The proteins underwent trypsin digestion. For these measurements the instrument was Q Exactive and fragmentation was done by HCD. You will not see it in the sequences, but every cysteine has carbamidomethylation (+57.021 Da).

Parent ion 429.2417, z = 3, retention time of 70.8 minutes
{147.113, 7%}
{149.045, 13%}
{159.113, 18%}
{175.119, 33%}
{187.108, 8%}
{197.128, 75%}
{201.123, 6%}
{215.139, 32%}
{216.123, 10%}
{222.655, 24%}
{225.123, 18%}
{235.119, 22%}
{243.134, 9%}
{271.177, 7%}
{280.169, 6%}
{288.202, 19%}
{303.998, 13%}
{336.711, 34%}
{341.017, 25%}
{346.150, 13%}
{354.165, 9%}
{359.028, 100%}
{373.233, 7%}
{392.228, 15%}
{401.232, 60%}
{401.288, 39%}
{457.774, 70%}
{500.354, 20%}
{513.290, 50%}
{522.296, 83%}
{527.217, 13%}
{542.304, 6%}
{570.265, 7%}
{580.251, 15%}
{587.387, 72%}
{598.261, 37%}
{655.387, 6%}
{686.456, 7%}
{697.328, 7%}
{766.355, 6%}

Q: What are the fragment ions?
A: 175.119 -> y1, 215.139 -> a2, 222.655 -> y3(2+), 225.123 -> b2-18, 243.134 -> b2, 271.177 -> y2-17, 280.169 -> y4(2+), 288.202 -> y2, 336.711 -> y5(2+), 354.165 -> b3-18, 392.228 -> y6-18(2+), 401.232 -> y6(2+), 457.774 -> y7(2+), 513.290 -> y8-18(2+), 522.296 -> y8(2+), 542.304 -> y4-17, 655.387 -> y5-17

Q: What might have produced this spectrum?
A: ELELELDRLR, 99%